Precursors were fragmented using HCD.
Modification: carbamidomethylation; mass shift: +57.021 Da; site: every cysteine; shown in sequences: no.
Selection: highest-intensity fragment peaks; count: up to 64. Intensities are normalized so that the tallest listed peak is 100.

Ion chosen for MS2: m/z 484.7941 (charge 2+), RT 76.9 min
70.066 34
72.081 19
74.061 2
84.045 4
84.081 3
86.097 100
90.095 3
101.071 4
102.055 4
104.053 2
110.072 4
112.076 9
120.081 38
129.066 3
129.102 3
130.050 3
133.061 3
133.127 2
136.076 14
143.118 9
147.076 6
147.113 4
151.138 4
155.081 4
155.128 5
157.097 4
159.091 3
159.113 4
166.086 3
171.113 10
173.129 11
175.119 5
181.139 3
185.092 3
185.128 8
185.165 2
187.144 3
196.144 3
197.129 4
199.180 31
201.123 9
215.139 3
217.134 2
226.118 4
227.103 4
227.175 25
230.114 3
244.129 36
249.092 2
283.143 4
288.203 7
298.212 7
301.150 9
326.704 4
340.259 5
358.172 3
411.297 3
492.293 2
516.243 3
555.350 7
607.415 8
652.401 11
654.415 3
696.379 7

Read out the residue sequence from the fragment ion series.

At charge 2+, a precursor m/z of 484.7941 gives a neutral mass of 967.574 Da.

From a start of water plus a proton (19.018), the y ions read from the C-terminal end:
y1 147.076: +128.058 = Q
y2 244.129: +97.053 = P
y3 301.150: +57.021 = G
y4 358.172: +57.022 = G
y6 516.243: +158.071 = possibly A + S, or G + T
From the final y ion to the full peptide (MH+): 452.34 = an unassigned stretch

b series read N-terminus first; origin at a proton (1.007):
b2 227.175: +226.168 = a mass that would fit L/I + L/I
b3 340.259: +113.084 = L/I

Joining the ladders at b 340.259 and y 516.243: 113.09 = L/I

Reading, N- to C-terminus: [226.168]LL[158.071]GGPQ (unresolved stretches are given as masses). Mass does not tell L from I, so L stands for either.

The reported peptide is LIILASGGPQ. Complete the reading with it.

The gap of 226.168 is LI, calculated 226.168.
The gap of 158.071 is AS, calculated 158.069.
The whole peptide comes to 967.570 Da, against 967.574 measured.

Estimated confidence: very high
Fragment annotation: 70.066 is P immonium | 84.045 is Q-NH3 immonium | 86.097 is L/I immonium | 101.071 is Q immonium | 129.066 is y1-H2O | 130.050 is y1-NH3 | 147.076 is y1 | 155.081 is internal GP | 185.128 is internal LA | 199.180 is a2 | 226.118 is y2-H2O | 227.103 is y2-NH3 | 227.175 is b2 | 244.129 is y2 | 298.212 is internal ILA | 301.150 is y3 | 340.259 is b3 | 358.172 is y4 | 411.297 is internal IILA | 516.243 is y6